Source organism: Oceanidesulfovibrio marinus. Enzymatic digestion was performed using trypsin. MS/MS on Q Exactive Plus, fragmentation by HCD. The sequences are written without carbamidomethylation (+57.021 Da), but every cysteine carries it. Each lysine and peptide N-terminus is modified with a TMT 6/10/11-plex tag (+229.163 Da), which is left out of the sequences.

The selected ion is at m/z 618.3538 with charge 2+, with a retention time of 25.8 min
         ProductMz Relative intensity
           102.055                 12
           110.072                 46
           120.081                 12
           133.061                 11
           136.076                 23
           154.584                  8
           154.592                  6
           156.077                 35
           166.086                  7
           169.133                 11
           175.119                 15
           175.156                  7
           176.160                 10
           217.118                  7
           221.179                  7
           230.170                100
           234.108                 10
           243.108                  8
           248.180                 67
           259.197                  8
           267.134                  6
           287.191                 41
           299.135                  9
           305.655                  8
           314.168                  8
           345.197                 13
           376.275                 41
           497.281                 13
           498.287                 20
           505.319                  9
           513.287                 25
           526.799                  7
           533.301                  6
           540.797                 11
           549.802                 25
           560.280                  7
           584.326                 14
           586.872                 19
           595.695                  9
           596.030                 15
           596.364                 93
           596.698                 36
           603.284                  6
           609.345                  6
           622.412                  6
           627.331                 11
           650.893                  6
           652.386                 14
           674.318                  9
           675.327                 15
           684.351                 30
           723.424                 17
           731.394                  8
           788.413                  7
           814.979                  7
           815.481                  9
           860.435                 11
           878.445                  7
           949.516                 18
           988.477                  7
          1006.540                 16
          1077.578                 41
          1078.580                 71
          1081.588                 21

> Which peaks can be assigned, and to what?
376.275 (y1), 505.319 (y2), 652.386 (y3), 723.424 (y4), 949.516 (y6), 287.191 (b1), 513.287 (b3), 584.326 (b4), 731.394 (b5), 860.435 (b6), 259.197 (a1), 609.345 (precursor-H2O++), 102.055 (imm(E)), 120.081 (imm(F)), 230.170 (whole tag)

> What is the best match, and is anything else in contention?
1) GPEAFEK (prob. 99%)